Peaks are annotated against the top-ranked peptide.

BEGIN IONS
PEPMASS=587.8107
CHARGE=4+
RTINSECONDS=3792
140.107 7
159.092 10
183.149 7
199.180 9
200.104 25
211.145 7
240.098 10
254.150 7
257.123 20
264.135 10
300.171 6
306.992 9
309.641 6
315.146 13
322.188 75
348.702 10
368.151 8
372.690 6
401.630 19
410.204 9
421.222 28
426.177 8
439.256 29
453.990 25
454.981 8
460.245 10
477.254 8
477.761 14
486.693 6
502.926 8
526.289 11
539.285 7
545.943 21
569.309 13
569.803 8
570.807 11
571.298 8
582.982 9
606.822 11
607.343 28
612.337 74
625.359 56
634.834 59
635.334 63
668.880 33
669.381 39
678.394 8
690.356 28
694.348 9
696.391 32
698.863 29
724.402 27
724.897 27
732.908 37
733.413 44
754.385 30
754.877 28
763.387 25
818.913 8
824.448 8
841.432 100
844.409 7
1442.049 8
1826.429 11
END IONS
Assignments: 322.188 = y2; 372.690 = y6++; 841.432 = y7; 421.222 = y7++; 477.761 = y8++; 570.807 = y9++; 634.834 = y11++; 698.863 = y12++; 211.145 = b2; 439.256 = b4; 526.289 = b5; 625.359 = b6; 696.391 = b7; 824.448 = b8; 690.356 = y12-NH3++; 754.385 = y13-NH3++; 607.343 = b6-H2O; 678.394 = b7-H2O; 183.149 = a2; 200.104 = int. AQ; 257.123 = int. QQ; 300.171 = int. WL; 315.146 = int. GAW; 159.092 = W immonium; 635.334 = y11++ iso1
Putative peptide: PLLDSVAQQQGAWLPHVADFR
Conf.: 0.99
Modified residues: none | Molecular formula: C107H162N30O30 | Intensity explained: 53% | Protein: COMM domain-containing protein 5 (COMMD5, Q9GZQ3) | Position in protein: 136-156 | Protein's organism: Homo sapiens | Neutral mass: 2347.214 Da

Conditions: Organism: Homo sapiens. The digestion used trypsin. The experiment used HCD for fragmentation.